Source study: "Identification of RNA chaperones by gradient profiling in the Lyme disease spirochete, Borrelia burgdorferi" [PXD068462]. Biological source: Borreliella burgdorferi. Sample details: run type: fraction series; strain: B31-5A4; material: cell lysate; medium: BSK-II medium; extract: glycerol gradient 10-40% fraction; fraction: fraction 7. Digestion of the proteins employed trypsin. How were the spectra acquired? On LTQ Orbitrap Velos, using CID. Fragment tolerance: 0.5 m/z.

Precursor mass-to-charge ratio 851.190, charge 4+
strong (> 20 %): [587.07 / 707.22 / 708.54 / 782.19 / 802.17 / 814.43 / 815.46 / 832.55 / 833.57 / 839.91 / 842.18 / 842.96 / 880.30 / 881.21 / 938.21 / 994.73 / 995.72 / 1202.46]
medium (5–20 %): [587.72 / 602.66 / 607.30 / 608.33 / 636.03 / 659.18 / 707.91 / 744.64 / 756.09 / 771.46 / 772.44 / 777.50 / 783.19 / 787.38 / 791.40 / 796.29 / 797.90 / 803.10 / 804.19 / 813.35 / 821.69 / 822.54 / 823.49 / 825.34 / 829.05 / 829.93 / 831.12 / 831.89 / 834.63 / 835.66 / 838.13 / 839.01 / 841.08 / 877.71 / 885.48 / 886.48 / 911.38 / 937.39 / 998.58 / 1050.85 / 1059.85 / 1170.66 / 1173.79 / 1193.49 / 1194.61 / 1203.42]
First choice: N[+0.9840]GEKVEINIGDNENDPVFVIPDILPHLDRK with an M+1 precursor 75%; or N[+0.9840]GEKVEINIGDNEN[+0.9840]DPVFVIPDILPHLDRK 5%
Protein: Probable M18 family aminopeptidase 1 (apeA, P0C925)
Protein positions: 145-174
Taxon: Borreliella burgdorferi
Precursor neutral mass: 3400.731 Da (M+1 peak)
Peaks accounted for (best match): y15+++ (587.07), b7+ (771.46), y13++ (782.19), y15++ (880.30), b8+ (885.48), b8+ iso1 (886.48), y17++ (994.73), b9+ (998.58), b11+ (1170.66), y20++ (1173.79), y21++ (1202.46)